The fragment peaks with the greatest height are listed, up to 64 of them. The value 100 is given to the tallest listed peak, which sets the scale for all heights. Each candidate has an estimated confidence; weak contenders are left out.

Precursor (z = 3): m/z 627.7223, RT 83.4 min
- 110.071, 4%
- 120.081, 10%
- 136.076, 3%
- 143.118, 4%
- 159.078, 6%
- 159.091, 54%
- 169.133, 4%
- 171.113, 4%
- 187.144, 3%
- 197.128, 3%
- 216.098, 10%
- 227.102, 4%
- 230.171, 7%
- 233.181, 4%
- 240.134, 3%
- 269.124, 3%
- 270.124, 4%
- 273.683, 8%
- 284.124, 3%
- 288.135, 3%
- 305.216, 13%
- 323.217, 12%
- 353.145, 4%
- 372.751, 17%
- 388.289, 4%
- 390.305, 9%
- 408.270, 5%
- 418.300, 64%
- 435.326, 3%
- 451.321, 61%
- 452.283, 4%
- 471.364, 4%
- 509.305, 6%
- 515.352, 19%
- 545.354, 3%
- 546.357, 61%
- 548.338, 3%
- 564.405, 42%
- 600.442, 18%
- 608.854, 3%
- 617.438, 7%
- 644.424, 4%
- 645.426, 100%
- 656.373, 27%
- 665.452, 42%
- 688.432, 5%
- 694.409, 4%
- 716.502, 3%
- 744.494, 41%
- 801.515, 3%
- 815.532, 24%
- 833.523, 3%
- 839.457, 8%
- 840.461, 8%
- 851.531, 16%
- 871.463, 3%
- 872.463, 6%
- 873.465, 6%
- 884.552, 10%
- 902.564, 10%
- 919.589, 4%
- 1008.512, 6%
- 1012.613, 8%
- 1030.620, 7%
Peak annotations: 451.321 y1; 564.405 y2; 665.452 y3; 851.531 y4; 418.300 b1; 546.357 b2; 645.426 b3; 744.494 b4; 815.532 b5; 902.564 b6; 1030.620 b7; 833.523 y4-H2O; 884.552 b6-H2O; 1012.613 b7-H2O; 390.305 a1; 716.502 a4; 143.118 VA-CO internal; 159.078 AS internal; 171.113 VA internal; 216.098 SQ internal; 270.124 WT-H2O internal; 288.135 WT internal; 159.091 imm. W; 305.216 cleaved tag
Call: (+304.21)-LQVVASQWTLK(+304.21)
Assignment confidence: high
Mods: a TMTpro tag on the N-terminus and a TMTpro tag on K11
Molecular formula: C75[13C]14H147N17[15N]4O22
Intensity explained: 70%
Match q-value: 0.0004
Protein's organism: Homo sapiens
Observed mass: 1880.145 Da
Order not shown by the fragments: none

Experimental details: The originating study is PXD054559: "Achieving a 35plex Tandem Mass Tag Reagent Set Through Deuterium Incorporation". In terms of species, the sample is from Homo sapiens. Sample details: material: cells. Proteins were proteolysed with trypsin. Ion dissociation was performed by HCD.